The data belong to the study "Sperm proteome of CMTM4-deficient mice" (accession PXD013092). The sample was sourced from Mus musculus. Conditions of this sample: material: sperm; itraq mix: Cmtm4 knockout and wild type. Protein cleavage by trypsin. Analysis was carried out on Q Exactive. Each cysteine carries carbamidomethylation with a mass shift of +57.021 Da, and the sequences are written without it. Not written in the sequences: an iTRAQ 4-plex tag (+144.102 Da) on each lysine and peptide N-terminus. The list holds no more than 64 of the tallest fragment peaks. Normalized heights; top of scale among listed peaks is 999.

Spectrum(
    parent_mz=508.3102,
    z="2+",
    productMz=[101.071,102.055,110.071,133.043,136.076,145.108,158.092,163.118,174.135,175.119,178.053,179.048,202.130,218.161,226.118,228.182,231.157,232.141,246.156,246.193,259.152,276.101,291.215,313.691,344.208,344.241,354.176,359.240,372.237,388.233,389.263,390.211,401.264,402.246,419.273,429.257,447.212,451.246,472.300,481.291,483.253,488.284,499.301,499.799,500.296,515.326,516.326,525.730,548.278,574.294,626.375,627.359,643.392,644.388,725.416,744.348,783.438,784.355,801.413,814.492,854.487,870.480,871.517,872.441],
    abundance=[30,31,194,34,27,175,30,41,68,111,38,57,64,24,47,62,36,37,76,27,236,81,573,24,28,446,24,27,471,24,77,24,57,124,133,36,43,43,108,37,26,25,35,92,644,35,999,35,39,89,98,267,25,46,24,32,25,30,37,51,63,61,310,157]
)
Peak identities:
291.215,y1 +K
419.273,y2 +Q
516.326,y3 +P
644.388,y4 +Q
814.492,y6 +GI
202.130,b1 +G
259.152,b2 +G
372.237,b3 +I
500.296,b4 +Q
725.416,b6 +PQ
401.264,y2-H2O
402.246,y2-NH3
626.375,y4-H2O
627.359,y4-NH3
174.135,a1
231.157,a2
344.241,a3
472.300,a4
499.301,p-H2O²⁺
499.799,p-NH3²⁺
226.118,int(QP)
354.176,int(QPQ)
101.071,Q immonium
145.108,cleaved tag
Likeliest peptide: GGIQPQK 0.99
Formula: C39[13C]6H78N12[15N]2O12 | Calculated mass: 1014.6066 Da | Bond coverage: 6 of 6 | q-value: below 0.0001 | From protein: Stabilizer of axonemal microtubules 4 (Saxo4, Q148A4) | Protein positions: 365-371 | Observed mass: 1014.606 Da